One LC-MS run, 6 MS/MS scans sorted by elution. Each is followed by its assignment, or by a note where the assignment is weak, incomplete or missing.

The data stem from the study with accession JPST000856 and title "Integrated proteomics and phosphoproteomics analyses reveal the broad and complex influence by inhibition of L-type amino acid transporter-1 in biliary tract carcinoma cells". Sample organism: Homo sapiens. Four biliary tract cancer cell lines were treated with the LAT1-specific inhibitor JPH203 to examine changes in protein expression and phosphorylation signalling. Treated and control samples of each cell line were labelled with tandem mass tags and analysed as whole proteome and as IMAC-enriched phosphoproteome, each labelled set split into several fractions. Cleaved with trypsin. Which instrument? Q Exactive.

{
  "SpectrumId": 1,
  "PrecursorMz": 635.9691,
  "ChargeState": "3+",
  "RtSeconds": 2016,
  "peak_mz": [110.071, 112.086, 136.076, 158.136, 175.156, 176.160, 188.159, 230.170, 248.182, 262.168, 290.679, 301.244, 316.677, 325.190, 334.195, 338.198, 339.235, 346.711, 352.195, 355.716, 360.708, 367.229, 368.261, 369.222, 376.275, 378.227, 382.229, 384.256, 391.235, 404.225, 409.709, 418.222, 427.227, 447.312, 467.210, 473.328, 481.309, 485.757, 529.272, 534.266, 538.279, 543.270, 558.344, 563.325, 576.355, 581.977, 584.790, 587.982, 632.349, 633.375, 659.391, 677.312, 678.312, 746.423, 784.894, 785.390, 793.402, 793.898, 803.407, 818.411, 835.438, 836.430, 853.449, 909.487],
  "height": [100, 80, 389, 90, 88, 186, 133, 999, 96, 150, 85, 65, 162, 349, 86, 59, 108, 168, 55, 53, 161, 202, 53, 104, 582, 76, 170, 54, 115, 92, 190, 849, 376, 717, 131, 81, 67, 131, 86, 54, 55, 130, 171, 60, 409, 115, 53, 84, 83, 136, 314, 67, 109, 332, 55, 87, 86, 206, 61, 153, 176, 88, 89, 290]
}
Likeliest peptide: [+229.1629]-HRGS[+79.9663]ADYSM[+15.9949]EAK[+229.1629] - 98%
Error: -0.2 ppm | Share of listed intensity explained: 61% | Protein match: Transducin-like enhancer protein 3 (TLE3, Q04726) | Position in protein: 214-225 | Taxon: Homo sapiens | Neutral mass: 1904.885 Da
Fragment assignments:
imm H: 110.071
imm R-NH3: 112.086
imm Y: 136.076
whole tag: 230.170
b2++: 262.168
b3++: 290.679
b4-H3PO4++: 325.190
a1: 339.235
b5-H3PO4++: 360.708
b1: 367.229
y1: 376.275
b6-H3PO4++: 418.222
y2: 447.312
b6++: 467.210
b8-H3PO4++: 543.270
y3-H2O: 558.344
b3-NH3: 563.325
y3: 576.355
y4-CH4SO: 659.391
y5-CH4SO: 746.423
y5-NH3: 793.402
b6-H3PO4: 835.438
y6-CH4SO: 909.487

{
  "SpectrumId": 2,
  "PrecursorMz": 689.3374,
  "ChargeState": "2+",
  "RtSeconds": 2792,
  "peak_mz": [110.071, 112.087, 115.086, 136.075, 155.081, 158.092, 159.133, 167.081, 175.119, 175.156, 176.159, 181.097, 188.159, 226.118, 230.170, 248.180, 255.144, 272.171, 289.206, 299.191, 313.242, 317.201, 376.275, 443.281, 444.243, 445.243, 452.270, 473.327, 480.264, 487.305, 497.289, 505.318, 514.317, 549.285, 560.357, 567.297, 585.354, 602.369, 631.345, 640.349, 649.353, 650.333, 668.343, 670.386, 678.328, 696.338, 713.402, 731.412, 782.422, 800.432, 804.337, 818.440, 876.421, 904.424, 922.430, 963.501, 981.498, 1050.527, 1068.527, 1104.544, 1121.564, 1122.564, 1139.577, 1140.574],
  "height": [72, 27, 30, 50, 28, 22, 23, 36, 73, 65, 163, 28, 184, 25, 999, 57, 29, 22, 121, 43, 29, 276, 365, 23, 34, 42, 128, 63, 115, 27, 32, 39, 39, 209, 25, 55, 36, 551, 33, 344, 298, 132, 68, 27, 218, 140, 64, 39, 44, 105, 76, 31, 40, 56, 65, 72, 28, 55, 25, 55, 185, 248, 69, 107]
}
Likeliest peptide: [+229.1629]-SYS[+79.9663]EPEK[+229.1629] - 99%
Error: -2.0 ppm | Share of listed intensity explained: 55% | Neutral mass: 1376.660 Da
Fragment assignments:
imm Y: 136.075
whole tag: 230.170
a1: 289.206
b1: 317.201
y1: 376.275
a2: 452.270
b2: 480.264
y2-H2O: 487.305
y2: 505.318
b3-H3PO4: 549.285
y3: 602.369
precursor-H3PO4++: 640.349
b4-H3PO4: 678.328
y4-H2O: 713.402
y4: 731.412
y5-H3PO4: 800.432
b6-H3PO4: 904.424
y6-H3PO4: 963.501

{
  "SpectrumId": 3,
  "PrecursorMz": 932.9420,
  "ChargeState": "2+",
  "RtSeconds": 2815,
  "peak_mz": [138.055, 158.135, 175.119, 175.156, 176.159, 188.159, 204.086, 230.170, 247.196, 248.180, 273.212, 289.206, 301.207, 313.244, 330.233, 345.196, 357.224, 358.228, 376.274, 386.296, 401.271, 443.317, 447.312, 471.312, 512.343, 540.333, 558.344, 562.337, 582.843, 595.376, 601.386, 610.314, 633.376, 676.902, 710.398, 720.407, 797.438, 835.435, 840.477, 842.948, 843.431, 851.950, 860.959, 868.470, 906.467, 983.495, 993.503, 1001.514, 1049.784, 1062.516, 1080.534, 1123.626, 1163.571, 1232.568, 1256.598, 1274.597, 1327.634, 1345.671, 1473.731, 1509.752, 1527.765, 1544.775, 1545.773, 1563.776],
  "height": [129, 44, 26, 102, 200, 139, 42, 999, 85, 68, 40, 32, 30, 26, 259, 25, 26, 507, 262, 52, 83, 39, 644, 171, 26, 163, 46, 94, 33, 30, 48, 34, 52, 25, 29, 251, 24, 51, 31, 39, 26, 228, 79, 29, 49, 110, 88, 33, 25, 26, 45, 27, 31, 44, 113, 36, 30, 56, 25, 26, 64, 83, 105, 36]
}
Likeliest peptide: [+229.1629]-QLS[+79.9663]M[+15.9949]SSADSADAK[+229.1629] - 70%; [+229.1629]-QLSM[+15.9949]S[+79.9663]SADSADAK[+229.1629] - 25%
Positional isomers that this scan does not fully resolve.
Protein match: Protein PRRC2B (PRRC2B, Q5JSZ5) | Position in protein: 414-426 | Taxon: Homo sapiens | Neutral mass: 1863.869 Da
Fragment assignments (first sequence):
whole tag: 230.170
a1: 330.233
b1: 358.228
y1: 376.274
a2: 443.317
y2: 447.312
b2: 471.312
b3-H3PO4: 540.333
y3: 562.337
a3: 610.314
y4: 633.376
y5: 720.407
y6: 835.435
y7: 906.467
y8: 993.503
y9-H2O: 1062.516
y9: 1080.534
y10-CH4SO: 1163.571

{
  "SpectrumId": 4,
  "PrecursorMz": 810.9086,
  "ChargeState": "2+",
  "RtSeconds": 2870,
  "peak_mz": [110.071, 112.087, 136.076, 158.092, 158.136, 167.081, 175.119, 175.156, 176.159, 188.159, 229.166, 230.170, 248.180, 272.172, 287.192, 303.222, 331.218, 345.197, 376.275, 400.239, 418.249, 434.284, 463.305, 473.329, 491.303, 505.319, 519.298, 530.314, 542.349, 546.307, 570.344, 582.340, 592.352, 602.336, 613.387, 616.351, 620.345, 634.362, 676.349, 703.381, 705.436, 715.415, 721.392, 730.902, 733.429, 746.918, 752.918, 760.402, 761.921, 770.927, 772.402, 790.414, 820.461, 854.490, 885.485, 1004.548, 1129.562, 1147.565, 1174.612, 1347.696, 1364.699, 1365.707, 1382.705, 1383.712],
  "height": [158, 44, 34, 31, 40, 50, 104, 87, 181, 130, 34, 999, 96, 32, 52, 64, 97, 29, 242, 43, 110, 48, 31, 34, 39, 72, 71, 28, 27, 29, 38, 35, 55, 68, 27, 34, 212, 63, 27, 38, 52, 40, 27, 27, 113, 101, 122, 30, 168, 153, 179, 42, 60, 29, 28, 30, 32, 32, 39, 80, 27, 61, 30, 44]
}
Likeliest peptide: [+229.1629]-TSTTLSS[+79.9663]EEK[+229.1629] - 80%; [+229.1629]-TSTTLS[+79.9663]SEEK[+229.1629] - 15%
Positional isomers that this scan does not fully resolve.
Protein match: Histone-lysine N-methyltransferase NSD2 (NSD2, O96028) | Position in protein: 1208-1217 | Taxon: Homo sapiens | Neutral mass: 1619.803 Da
Fragment assignments (first sequence):
whole tag: 230.170
a1: 303.222
b1: 331.218
y1: 376.275
b2-H2O: 400.239
b2: 418.249
a3: 491.303
y2: 505.319
b3: 519.298
a4: 592.352
b4-H2O: 602.336
y3-H2O: 616.351
b4: 620.345
y3: 634.362
y4-H3PO4: 703.381
a5: 705.436
b5-H2O: 715.415
b5: 733.429
precursor-H3PO4++: 761.921
y5-H3PO4: 790.414
b6: 820.461
y7-H3PO4: 1004.548
b9-H3PO4: 1147.565

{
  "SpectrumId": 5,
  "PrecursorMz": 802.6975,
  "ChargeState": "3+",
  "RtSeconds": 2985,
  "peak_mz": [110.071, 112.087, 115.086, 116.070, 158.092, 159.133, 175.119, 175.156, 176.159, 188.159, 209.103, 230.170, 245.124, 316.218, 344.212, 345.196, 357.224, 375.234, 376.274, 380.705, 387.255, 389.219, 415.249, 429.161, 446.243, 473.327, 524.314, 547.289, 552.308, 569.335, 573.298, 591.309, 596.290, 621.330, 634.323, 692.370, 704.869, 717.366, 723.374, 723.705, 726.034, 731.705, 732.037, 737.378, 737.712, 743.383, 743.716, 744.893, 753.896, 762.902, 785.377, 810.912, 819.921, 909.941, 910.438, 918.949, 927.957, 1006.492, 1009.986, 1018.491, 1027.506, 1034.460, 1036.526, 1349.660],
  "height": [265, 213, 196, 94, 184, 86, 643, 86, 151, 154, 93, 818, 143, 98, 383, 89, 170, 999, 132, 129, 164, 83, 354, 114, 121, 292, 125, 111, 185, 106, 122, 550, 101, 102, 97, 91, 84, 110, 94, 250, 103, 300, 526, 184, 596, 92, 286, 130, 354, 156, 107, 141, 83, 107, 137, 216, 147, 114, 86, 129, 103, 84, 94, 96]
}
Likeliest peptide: [+229.1629]-NAHS[+79.9663]RLES[+79.9663]YRPDTDLSR - 65%; [+229.1629]-NAHS[+79.9663]RLESYRPDT[+79.9663]DLSR - 20%; [+229.1629]-NAHS[+79.9663]RLESY[+79.9663]RPDTDLSR - 10%
Positional isomers that this scan does not fully resolve.
Protein match: Cyclin-Y (CCNY, Q8ND76) | Position in protein: 18-34 | Taxon: Homo sapiens | Neutral mass: 2405.071 Da
Fragment assignments (first sequence):
imm H: 110.071
imm R-NH3: 112.087
y1-NH3: 158.092
y1: 175.119
whole tag: 230.170
y2-NH3: 245.124
a1: 316.218
b1: 344.212
y3-H2O: 357.224
y3: 375.234
a2: 387.255
b5-H3PO4++: 389.219
b2: 415.249
int PDTD: 429.161
a3: 524.314
b3: 552.308
y5-H2O: 573.298
y5: 591.309
y10-H3PO4++: 596.290
b4-H3PO4: 621.330
y7-H2O: 785.377

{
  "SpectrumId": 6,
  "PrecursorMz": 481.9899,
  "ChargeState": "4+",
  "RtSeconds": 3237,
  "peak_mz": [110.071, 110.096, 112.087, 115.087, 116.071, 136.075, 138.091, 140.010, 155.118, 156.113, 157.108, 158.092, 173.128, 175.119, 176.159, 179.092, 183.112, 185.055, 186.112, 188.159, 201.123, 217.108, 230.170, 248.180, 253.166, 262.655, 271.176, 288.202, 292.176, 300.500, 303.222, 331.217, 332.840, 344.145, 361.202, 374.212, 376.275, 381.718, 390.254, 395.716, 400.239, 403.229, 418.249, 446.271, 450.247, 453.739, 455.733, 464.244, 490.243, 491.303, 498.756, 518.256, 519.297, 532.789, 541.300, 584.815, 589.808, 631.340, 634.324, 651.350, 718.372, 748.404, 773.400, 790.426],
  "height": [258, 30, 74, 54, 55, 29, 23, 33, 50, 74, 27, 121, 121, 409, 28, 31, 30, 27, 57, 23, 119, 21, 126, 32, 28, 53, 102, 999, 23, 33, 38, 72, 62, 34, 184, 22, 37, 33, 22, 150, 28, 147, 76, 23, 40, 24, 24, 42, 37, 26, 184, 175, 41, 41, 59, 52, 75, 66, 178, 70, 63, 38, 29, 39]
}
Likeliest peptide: [+229.1629]-TSTDRHS[+79.9663]LSLDDIR - 98%
Error: +2.6 ppm | Share of listed intensity explained: 72% | Protein match: FERM domain-containing protein 6 (FRMD6, Q96NE9) | Position in protein: 536-549 | Taxon: Homo sapiens | Neutral mass: 1923.930 Da
Fragment assignments:
imm H: 110.071
imm R-NH3: 112.087
y1-H2O: 157.108
y1-NH3: 158.092
int LS-CO: 173.128
y1: 175.119
int LS-H2O: 183.112
int LS: 201.123
whole tag: 230.170
y2-NH3: 271.176
y2: 288.202
a1: 303.222
b1: 331.217
int LDD: 344.145
a2: 390.254
b5++: 395.716
b2-H2O: 400.239
y3: 403.229
b2: 418.249
b6-NH3++: 455.733
b6++: 464.244
a3: 491.303
b7-H3PO4++: 498.756
y4: 518.256
b3: 519.297
y5: 631.340
b4: 634.324
y6: 718.372
b5-NH3: 773.400
b5: 790.426